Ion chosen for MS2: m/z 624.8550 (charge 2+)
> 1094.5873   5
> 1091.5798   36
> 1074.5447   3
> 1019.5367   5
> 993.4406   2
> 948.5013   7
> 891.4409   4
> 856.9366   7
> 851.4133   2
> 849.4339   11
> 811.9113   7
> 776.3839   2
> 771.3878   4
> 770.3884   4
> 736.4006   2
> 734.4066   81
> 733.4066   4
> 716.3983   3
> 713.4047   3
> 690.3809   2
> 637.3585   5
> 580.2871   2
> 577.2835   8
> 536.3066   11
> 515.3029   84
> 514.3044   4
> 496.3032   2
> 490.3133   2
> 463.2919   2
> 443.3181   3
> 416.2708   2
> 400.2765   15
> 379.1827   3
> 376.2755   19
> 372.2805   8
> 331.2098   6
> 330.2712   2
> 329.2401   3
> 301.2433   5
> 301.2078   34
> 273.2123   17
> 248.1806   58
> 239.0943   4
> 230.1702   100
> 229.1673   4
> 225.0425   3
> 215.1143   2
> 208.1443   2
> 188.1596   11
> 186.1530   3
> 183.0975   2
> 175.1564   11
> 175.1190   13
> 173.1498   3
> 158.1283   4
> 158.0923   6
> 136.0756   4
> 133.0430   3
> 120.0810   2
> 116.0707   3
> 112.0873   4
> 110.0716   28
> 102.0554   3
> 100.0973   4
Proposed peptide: [TMT6plex]-AVDPTC[Carbamidomethyl]K[TMT6plex] (confidence 99%)
PTMs: a TMT 6/10/11-plex tag on the N-terminus, carbamidomethylation on C6 and a TMT 6/10/11-plex tag on K7
Monoisotopic mass: 1247.6950 Da
Error: +0.4 ppm
Share of listed intensity explained: 57%
Bond coverage: 6 of 6
Species: Bos taurus
Order not fixed by the main ion series: none
Fragment matches: cleaved tag (230.1702), b3 (515.3029), y4 (734.4066), b1 (301.2078), y1 (376.2755), a1 (273.2123), b2 (400.2765), y5 (849.4339), y2 (536.3066), a2 (372.2805), y6 (948.5013), y3 (637.3585), Imm-C(cam) (133.0430), b5 (713.4047), y4-H2O (716.3983)

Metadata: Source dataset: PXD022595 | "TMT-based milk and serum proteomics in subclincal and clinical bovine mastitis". Organism: Bos taurus. For digestion, trypsin was used. Note that the instrument was Q Exactive.